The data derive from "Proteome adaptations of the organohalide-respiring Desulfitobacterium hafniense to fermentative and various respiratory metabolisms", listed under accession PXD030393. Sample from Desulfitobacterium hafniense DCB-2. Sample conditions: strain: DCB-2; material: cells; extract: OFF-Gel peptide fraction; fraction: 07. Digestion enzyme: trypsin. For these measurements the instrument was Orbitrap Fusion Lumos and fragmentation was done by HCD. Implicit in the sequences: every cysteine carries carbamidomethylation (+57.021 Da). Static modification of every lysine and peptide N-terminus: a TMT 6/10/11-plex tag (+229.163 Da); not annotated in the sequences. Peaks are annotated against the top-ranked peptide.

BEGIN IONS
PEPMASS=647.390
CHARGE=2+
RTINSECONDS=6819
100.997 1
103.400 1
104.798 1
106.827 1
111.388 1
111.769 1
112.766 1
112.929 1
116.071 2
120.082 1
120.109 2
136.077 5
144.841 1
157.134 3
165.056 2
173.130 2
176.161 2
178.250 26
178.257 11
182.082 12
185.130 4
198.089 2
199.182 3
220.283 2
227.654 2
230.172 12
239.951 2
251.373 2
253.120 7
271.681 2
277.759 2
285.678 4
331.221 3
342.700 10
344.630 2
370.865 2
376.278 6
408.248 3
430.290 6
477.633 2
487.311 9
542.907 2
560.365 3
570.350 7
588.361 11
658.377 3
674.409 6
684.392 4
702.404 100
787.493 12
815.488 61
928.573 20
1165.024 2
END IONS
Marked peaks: 182.082 [y1], 253.120 [y2], 331.221 [b1], 430.290 [b2], 487.311 [b3], 588.361 [b4], 702.404 [b5], 815.488 [b6], 928.573 [b7], 570.350 [b4-18], 684.392 [b5-18], 560.365 [a4], 674.409 [a5], 787.493 [a6], 157.134 [internal-LA-28], 185.130 [internal-LA], 136.077 [imm(Y)], 230.172 [tag ion]
Likeliest peptide: TVGTNLLLAY
Match confidence: 99%
Not ruled out: none close
Modifications: only the fixed ones
Monoisotopic mass: 1292.7543 Da
Bond coverage: 9 of 9
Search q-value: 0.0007
Protein match: DNA mismatch repair protein MutS domain protein (Dhaf_3595, B8FQS5)
Protein positions: 446-455
Taxon: Desulfitobacterium hafniense
Precursor neutral mass: 1292.765 Da
Specificity: one end was not made by the enzyme